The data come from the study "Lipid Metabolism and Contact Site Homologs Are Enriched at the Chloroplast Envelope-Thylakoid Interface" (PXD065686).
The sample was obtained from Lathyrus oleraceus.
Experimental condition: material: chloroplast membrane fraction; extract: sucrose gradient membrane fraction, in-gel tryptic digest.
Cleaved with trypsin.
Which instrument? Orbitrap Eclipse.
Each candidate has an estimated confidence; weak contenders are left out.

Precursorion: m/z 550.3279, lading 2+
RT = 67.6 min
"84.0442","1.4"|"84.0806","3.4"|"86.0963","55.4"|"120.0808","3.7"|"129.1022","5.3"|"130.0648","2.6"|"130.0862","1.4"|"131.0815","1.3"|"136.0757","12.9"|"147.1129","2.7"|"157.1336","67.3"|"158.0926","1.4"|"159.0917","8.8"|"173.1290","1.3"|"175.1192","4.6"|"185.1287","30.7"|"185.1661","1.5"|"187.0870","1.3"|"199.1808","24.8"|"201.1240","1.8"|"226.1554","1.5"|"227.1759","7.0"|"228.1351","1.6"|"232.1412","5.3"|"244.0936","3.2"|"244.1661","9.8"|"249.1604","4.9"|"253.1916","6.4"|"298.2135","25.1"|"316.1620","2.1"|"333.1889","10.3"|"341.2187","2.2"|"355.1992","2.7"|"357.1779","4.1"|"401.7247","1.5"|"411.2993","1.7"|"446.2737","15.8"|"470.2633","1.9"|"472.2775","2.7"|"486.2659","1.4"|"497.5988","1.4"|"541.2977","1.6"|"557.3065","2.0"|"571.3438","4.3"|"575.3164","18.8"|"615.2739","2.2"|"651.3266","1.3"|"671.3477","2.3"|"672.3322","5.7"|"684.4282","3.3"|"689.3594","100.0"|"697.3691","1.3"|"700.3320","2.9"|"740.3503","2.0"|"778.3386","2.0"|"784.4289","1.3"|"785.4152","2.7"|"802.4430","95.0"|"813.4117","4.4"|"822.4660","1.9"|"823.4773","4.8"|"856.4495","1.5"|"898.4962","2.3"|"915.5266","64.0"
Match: AIIINELTGR [confident]
Mods: none
Formula: C48H86N14O15
Precursor mass error: +1.4 ppm
Matched intensity: 83%
Bond coverage: 8 of 9
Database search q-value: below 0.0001
Taxon: Pisum sativum
Residues whose order the peaks leave open: A1-I2
Peaks accounted for:
"84.0442","1.4" [Imm-E-H2O]|"84.0806","3.4" [unassigned]|"86.0963","55.4" [Imm-L/I]|"120.0808","3.7" [unassigned]|"129.1022","5.3" [unassigned]|"130.0648","2.6" [unassigned]|"130.0862","1.4" [unassigned]|"131.0815","1.3" [unassigned]|"136.0757","12.9" [unassigned]|"147.1129","2.7" [unassigned]|"157.1336","67.3" [a2]|"158.0926","1.4" [y1-NH3]|"159.0917","8.8" [unassigned]|"173.1290","1.3" [unassigned]|"175.1192","4.6" [y1]|"185.1287","30.7" [b2]|"185.1661","1.5" [unassigned]|"187.0870","1.3" [unassigned]|"199.1808","24.8" [internal II-CO]|"201.1240","1.8" [unassigned]|"226.1554","1.5" [unassigned]|"227.1759","7.0" [internal II]|"228.1351","1.6" [internal IN]|"232.1412","5.3" [y2]|"244.0936","3.2" [internal NE]|"244.1661","9.8" [unassigned]|"249.1604","4.9" [unassigned]|"253.1916","6.4" [unassigned]|"298.2135","25.1" [b3]|"316.1620","2.1" [y3-NH3]|"333.1889","10.3" [y3]|"341.2187","2.2" [internal IIN]|"355.1992","2.7" [unassigned]|"357.1779","4.1" [internal INE]|"401.7247","1.5" [y7^2]|"411.2993","1.7" [b4]|"446.2737","15.8" [y4]|"470.2633","1.9" [internal IINE]|"472.2775","2.7" [unassigned]|"486.2659","1.4" [unassigned]|"497.5988","1.4" [unassigned]|"541.2977","1.6" [unassigned]|"557.3065","2.0" [y5-H2O]|"571.3438","4.3" [unassigned]|"575.3164","18.8" [y5]|"615.2739","2.2" [unassigned]|"651.3266","1.3" [unassigned]|"671.3477","2.3" [y6-H2O]|"672.3322","5.7" [y6-NH3]|"684.4282","3.3" [unassigned]|"689.3594","100.0" [y6]|"697.3691","1.3" [unassigned]|"700.3320","2.9" [unassigned]|"740.3503","2.0" [unassigned]|"778.3386","2.0" [unassigned]|"784.4289","1.3" [y7-H2O]|"785.4152","2.7" [y7-NH3]|"802.4430","95.0" [y7]|"813.4117","4.4" [unassigned]|"822.4660","1.9" [unassigned]|"823.4773","4.8" [unassigned]|"856.4495","1.5" [unassigned]|"898.4962","2.3" [y8-NH3]|"915.5266","64.0" [y8]